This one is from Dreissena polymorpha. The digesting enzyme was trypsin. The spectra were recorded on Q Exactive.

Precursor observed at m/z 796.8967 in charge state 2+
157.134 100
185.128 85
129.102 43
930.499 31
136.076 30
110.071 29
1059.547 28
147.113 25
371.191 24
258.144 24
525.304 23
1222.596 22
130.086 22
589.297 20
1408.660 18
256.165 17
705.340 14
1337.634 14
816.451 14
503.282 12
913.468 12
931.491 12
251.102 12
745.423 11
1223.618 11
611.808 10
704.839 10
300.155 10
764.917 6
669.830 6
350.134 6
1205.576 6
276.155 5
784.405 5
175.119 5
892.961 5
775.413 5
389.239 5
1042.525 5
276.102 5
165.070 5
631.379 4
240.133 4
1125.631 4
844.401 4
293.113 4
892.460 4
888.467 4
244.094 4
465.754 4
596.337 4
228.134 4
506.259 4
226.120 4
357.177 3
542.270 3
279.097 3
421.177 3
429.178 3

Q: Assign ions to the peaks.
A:
* 129.102 = y1-H2O
* 130.086 = y1-NH3
* 136.076 = Imm-Y
* 147.113 = y1
* 157.134 = a2
* 185.128 = b2
* 228.134 = internal NL
* 244.094 = internal EN
* 251.102 = internal DY-CO
* 256.165 = b3
* 258.144 = y2-H2O
* 276.155 = y2
* 279.097 = internal DY
* 293.113 = internal YE
* 300.155 = internal LAD
* 350.134 = internal ADY
* 357.177 = internal NLE
* 371.191 = b4
* 389.239 = y3
* 465.754 = y8++
* 503.282 = y4
* 611.808 = y10++
* 631.379 = y5
* 704.839 = y12++
* 705.340 = y12++ M+1
* 745.423 = y6
* 816.451 = y7
* 913.468 = y8-NH3
* 930.499 = y8
* 1042.525 = y9-NH3
* 1059.547 = y9
* 1205.576 = y10-NH3
* 1222.596 = y10
* 1337.634 = y11
* 1408.660 = y12

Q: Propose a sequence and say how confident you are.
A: ALADYENANKNLEK
Certainty: 99%

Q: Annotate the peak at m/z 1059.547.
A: m/z 1059.547 represents y9, namely the last 9 residues (ENANKNLEK), charge 1+.